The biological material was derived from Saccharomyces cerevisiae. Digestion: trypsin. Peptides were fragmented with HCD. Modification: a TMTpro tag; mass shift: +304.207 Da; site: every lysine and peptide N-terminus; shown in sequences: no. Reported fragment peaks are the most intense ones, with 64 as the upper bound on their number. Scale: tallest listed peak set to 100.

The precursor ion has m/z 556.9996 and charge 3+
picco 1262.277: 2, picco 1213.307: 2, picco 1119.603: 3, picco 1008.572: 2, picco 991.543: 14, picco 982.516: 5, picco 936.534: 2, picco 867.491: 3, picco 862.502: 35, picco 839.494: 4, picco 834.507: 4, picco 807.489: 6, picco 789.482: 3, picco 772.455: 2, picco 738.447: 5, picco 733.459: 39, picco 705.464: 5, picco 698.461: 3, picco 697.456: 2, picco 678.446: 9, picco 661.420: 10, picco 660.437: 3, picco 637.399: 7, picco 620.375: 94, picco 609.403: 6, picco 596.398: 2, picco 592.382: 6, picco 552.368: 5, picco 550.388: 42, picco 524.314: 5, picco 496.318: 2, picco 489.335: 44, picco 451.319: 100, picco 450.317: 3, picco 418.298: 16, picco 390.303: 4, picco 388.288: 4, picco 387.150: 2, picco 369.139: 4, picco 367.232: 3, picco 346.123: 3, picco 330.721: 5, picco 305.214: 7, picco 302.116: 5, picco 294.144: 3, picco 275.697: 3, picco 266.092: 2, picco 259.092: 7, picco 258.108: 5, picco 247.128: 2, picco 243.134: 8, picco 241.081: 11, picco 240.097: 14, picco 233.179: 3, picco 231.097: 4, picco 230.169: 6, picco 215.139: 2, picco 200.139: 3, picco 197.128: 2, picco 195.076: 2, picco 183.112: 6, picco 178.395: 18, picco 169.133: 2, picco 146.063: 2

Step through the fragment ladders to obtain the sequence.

The 3+ precursor at m/z 556.9996 corresponds to a neutral mass of 1667.977 Da.

Series: y; read from: C-terminus; start: water plus a proton (19.018):
y1 451.319: +432.301 = K(+304.21)
y2 550.388: +99.069 = V
y3 678.446: +128.058 = Q
y4 807.489: +129.043 = E
y5 936.534: +129.045 = E
Going from the last y ion to the whole peptide (MH+): 732.45 = a stretch that the mass alone does not identify

Take a proton (1.007) as the start and read the b series from the N-terminus:
b1 418.298: +417.291 = L/I with the terminal +304.21
b2 489.335: +71.037 = A
b3 620.375: +131.040 = M
b4 733.459: +113.084 = L/I
b5 862.502: +129.043 = E
b6 991.543: +129.041 = E
b7 1119.603: +128.060 = Q
Going from the last b ion to the whole peptide (MH+ minus water): 531.37 = possibly K(+304.21) + V

The match is LAMLEEQVK (calculated mass 1667.978 Da). These steps cannot tell L from I.

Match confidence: confident
Peaks accounted for:
mz,ion
215.139,int LE-28
231.097,int EE-28
240.097,int EQ-18
241.081,int EE-18
243.134,int LE
258.108,int EQ
259.092,int EE
275.697,y(2)^2
305.214,whole tag
369.139,int EEQ-18
387.150,int EEQ
390.303,a(1)
418.298,b(1)
451.319,y(1)
489.335,b(2)
550.388,y(2)
592.382,a(3)
620.375,b(3)
660.437,y(3)-18
661.420,y(3)-17
678.446,y(3)
705.464,a(4)
733.459,b(4)
789.482,y(4)-18
807.489,y(4)
834.507,a(5)
862.502,b(5)
936.534,y(5)
991.543,b(6)
1119.603,b(7)